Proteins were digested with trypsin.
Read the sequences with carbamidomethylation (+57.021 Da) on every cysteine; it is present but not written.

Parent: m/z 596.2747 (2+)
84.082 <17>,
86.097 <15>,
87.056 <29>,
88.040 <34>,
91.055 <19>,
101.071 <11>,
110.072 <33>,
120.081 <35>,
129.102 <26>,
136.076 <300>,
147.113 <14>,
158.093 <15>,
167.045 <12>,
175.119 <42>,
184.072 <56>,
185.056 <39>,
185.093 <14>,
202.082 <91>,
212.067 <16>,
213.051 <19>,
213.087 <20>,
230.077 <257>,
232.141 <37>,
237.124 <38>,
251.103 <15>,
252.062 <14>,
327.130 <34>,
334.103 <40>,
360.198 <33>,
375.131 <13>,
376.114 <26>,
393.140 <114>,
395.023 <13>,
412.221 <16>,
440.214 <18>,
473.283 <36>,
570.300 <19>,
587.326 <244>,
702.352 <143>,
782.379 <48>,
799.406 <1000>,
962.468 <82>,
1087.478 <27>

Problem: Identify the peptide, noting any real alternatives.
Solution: NDYPDNLQGR (confidence 99%)

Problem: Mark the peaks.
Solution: y7 = 799.406, immonium Y = 136.076, b2 = 230.077, y5 = 587.326, y6 = 702.352, b3 = 393.140, a2 = 202.082, y8 = 962.468, y7-NH3 = 782.379, y1 = 175.119, y2 = 232.141, y4 = 473.283, PDN internal = 327.130, immonium D = 88.040, y3 = 360.198, a1 = 87.056, b3-NH3 = 376.114, PD internal = 213.087, b2-NH3 = 213.051, y5-NH3 = 570.300, PDNL internal = 440.214, b2-H2O = 212.067, y1-NH3 = 158.093, immonium L/I = 86.097, PD-CO internal = 185.093, b3-H2O = 375.131, immonium Q = 101.071

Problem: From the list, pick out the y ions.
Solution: y1, y2, y3, y4, y5, y6, y7 and y8.

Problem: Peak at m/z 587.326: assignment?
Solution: The signal at m/z 587.326 is annotated y5: the last 5 residues (NLQGR), charge 1+.

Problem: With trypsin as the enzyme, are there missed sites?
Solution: No site was missed.